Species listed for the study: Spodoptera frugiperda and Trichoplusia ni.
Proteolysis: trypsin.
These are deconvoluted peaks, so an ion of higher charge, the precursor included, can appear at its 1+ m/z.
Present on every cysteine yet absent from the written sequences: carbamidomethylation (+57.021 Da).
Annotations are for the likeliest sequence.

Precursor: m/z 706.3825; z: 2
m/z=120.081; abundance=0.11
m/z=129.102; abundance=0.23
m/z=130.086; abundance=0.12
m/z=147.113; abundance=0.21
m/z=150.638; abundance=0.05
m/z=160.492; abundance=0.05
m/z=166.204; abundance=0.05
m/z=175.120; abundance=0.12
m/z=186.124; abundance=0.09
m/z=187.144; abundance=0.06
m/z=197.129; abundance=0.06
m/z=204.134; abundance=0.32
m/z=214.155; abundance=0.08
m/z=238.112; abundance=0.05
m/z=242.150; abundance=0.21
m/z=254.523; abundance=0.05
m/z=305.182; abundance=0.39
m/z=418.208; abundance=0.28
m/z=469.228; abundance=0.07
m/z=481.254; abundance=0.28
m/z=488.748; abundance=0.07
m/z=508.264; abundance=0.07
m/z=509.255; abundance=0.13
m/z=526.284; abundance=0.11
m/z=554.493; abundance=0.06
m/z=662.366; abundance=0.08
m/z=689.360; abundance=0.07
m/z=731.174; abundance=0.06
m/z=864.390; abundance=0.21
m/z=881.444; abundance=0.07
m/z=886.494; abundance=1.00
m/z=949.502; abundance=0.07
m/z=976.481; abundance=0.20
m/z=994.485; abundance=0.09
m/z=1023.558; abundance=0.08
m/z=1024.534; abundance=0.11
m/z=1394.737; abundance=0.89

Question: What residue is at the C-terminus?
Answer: Lysine, K.

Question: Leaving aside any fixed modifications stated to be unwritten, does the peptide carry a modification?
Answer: Yes, list deamidation on Q7.

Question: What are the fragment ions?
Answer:
- 886.494: y8
- 305.182: y3
- 204.134: y2
- 129.102: y1-18
- 147.113: y1
- 242.150: b2
- 864.390: b7-17
- 976.481: b8-18
- 509.255: b4-17
- 130.086: y1-17
- 120.081: F immonium
- 526.284: b4
- 994.485: b8
- 186.124: y2-18
- 1023.558: y9
- 214.155: a2
- 469.228: int. PEQ[+0.9840]L
- 508.264: b4-18
- 488.748: b8-18^2

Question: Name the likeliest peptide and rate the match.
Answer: QLFHPEQ[+0.9840]LITGK (highly likely, 95%)